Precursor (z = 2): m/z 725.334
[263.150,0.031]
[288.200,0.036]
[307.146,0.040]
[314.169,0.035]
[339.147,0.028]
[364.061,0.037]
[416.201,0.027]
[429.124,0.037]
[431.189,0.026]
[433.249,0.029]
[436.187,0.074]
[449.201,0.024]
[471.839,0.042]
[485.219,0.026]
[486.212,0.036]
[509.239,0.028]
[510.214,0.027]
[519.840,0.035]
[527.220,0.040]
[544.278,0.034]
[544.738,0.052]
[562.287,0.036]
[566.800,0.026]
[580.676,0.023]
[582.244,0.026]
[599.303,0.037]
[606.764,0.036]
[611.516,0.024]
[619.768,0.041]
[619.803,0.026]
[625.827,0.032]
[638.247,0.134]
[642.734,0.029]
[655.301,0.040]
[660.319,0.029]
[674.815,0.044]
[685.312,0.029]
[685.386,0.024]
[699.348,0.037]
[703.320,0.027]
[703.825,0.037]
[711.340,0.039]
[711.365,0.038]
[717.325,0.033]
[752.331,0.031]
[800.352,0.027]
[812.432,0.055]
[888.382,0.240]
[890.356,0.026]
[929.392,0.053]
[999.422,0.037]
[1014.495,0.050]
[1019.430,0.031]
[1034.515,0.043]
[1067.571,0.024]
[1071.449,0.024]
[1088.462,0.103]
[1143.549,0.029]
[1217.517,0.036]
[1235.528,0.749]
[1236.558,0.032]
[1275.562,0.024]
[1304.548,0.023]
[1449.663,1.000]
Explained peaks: 307.146 -> y2 +C(cam)K, 436.187 -> y3 +E, 638.247 -> y5 +SD, 888.382 -> y7 +HI, 1088.462 -> y9 +AE, 544.738 -> y9++, 1235.528 -> y10 +F, 674.815 -> y11++ +I, 433.249 -> b4, 562.287 -> b5 +E, 699.348 -> b6 +H, 812.432 -> b7 +I, 1014.495 -> b9 +SD, 1143.549 -> b10 +E, 999.422 -> y8-H2O, 1071.449 -> y9-NH3, 1217.517 -> y10-H2O, 544.278 -> b5-H2O, 1449.663 -> precursor, 485.219 -> int(FAEH)
Sequence: TIFAEHISDEC(cam)K
Estimated confidence: 99%
Mods: carbamidomethylation on C11; Molecular formula: C62H96N16O22S; Intensity explained: 67%; Bond coverage: 9 of 11; Source protein: Large ribosomal subunit protein uL3 (RPL3, P39872); Measured neutral mass: 1448.653 Da

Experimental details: The specimen is from Bos taurus. Sample details: material: pool of 4 embryos; time: blastocyst. The proteins had been digested by trypsin. MS/MS acquired on timsTOF.